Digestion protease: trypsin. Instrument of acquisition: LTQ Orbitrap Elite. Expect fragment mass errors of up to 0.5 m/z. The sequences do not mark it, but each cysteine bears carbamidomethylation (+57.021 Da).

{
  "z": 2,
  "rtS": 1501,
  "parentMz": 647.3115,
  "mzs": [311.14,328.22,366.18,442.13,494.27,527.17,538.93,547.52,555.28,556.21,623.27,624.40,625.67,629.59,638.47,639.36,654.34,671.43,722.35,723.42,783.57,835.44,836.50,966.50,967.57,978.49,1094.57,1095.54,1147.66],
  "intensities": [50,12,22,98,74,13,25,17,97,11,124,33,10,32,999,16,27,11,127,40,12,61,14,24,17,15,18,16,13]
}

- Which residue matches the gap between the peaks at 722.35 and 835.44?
  The match is leucine or isoleucine (L/I): gap 113.09, residue mass 113.08.

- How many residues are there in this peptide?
  Length: 11 residues.

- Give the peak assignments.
    494.27 y4
  623.27 y5
  722.35 y6
  835.44 y7
  966.50 y8
  328.22 b3
  671.43 b6
  538.93 y9-H2O++
  311.14 b3-NH3
  442.13 b4-NH3
  555.28 b5-NH3
  654.34 b6-NH3
  638.47 p-H2O++
  556.21 b5-NH3 isotope
  624.40 y5 isotope
  723.42 y6 isotope
  836.50 y7 isotope
  967.57 y8 isotope

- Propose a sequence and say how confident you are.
  1) QAQMLVESMEK (99%)

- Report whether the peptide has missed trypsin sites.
  Zero.